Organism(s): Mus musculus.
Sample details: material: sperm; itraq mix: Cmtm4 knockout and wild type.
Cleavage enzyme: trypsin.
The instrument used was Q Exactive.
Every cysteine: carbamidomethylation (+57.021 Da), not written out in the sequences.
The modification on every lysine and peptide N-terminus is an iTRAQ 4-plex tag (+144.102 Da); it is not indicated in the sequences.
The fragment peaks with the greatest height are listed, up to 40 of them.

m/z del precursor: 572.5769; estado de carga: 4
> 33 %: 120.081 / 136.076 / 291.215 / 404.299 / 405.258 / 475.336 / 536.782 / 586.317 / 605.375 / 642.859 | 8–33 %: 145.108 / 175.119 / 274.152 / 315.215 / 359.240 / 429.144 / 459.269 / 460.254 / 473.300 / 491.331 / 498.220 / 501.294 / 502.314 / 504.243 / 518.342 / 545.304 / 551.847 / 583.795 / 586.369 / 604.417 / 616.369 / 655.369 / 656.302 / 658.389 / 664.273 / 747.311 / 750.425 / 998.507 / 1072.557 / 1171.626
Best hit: YKEEYAVLISEAQAIK
Reliability: good
Runners-up: none close
Formula: C97[13C]9H171N22[15N]3O30
Theoretical neutral mass: 2286.2837 Da
Intensity explained: 48%
Backbone bonds with an ion: 6 of 15
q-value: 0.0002
Taxon: Mus musculus
Order taken from the database: Y1-A6, I9-Q13
Annotated peaks: 536.782: b6²⁺ | 586.317: b7²⁺ | 291.215: y1 | 136.076: immonium Y | 404.299: y2 | 475.336: y3 | 642.859: b8²⁺ | 1072.557: b6 | 145.108: cleaved tag | 1171.626: b7 | 586.369: y4-NH3